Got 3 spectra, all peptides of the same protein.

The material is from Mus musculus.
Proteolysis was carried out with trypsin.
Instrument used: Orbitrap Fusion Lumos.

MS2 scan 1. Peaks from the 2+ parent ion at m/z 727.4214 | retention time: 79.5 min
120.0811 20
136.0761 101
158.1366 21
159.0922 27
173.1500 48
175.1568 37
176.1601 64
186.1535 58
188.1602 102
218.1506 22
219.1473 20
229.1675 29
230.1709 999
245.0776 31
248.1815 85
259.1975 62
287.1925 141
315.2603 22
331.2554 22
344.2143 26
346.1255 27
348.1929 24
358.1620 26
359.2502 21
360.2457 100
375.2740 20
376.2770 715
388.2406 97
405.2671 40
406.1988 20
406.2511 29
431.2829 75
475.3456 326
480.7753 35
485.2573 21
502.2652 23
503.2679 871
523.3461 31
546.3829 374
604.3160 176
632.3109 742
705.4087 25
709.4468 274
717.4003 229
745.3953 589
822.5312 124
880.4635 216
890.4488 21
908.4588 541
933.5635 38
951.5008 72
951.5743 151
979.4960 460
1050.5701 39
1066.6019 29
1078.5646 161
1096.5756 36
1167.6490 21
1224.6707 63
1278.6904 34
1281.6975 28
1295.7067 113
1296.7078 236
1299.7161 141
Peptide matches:
1) [+229.1629]-GTDELYAVK[+229.1629] (99%)
Matched peaks:
376.2770: y1
475.3456: y2
546.3829: y3
709.4468: y4
822.5312: y5
951.5743: y6
1066.6019: y7
1167.6490: y8
287.1925: b1
388.2406: b2
503.2679: b3
632.3109: b4
745.3953: b5
908.4588: b6
979.4960: b7
1078.5646: b8
359.2502: y1-NH3
933.5635: y6-H2O
485.2573: b3-H2O
890.4488: b6-H2O
259.1975: a1
360.2457: a2
604.3160: a4
717.4003: a5
880.4635: a6
951.5008: a7
1050.5701: a8
245.0776: internal DE
346.1255: internal TDE
348.1929: internal LYA
358.1620: internal DEL
406.1988: internal ELY
136.0761: immonium Y
230.1709: tag ion

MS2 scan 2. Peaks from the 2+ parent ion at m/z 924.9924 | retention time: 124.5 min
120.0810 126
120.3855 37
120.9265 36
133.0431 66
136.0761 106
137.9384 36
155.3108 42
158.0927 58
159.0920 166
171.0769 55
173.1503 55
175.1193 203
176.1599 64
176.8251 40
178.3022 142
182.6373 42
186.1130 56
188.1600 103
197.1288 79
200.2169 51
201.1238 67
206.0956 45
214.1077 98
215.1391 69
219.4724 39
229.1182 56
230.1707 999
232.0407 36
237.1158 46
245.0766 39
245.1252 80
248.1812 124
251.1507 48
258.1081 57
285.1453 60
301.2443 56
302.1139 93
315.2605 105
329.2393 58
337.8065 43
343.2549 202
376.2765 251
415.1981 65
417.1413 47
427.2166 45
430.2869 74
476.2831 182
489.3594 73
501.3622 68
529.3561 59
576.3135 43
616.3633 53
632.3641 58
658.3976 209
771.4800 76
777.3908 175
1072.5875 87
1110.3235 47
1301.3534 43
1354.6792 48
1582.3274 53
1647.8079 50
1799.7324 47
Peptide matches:
1) [+229.1629]-LSVEIWDWDLTSR (99%)
Matched peaks:
175.1193: y1
476.2831: y4
777.3908: y6
343.2549: b1
430.2869: b2
529.3561: b3
658.3976: b4
771.4800: b5
1072.5875: b7
158.0927: y1-NH3
245.1252: y2-NH3
315.2605: a1
501.3622: a3
415.1981: internal IWD
417.1413: internal DWD
159.0920: immonium W
230.1707: tag ion

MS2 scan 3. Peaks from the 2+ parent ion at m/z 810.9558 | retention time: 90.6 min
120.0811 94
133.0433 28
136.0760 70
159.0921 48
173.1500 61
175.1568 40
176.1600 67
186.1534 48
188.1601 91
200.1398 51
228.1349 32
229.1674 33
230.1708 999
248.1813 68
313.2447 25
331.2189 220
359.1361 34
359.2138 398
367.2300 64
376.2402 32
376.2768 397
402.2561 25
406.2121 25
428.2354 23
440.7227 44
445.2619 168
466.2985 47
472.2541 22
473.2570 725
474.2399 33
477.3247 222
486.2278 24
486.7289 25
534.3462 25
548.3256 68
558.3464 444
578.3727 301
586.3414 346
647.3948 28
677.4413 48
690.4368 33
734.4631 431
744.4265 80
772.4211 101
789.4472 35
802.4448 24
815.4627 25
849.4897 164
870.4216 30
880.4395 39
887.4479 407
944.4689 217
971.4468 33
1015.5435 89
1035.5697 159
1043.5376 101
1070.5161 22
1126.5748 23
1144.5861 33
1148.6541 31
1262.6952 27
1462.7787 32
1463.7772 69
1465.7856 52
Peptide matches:
1) [+229.1629]-ENIWDGVTTK[+229.1629] (99%)
Matched peaks:
376.2768: y1
477.3247: y2
578.3727: y3
677.4413: y4
734.4631: y5
849.4897: y6
1035.5697: y7
1148.6541: y8
1262.6952: y9
359.2138: b1
473.2570: b2
586.3414: b3
772.4211: b4
887.4479: b5
944.4689: b6
1043.5376: b7
1144.5861: b8
870.4216: b5-NH3
1126.5748: b8-H2O
331.2189: a1
445.2619: a2
558.3464: a3
744.4265: a4
1015.5435: a7
802.4448: p-NH3^2
200.1398: internal NI-CO
228.1349: internal NI
359.1361: internal WDG
159.0921: immonium W
230.1708: tag ion

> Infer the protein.
Protein kinase C beta type (Prkcb, P68404).

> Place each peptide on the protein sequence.
LSVEIWDWDLTSR (240-252), GTDELYAVK (363-371), ENIWDGVTTK (490-499).

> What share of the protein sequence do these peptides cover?
The sequence coverage is 32 of 671 residues, equal to 5%.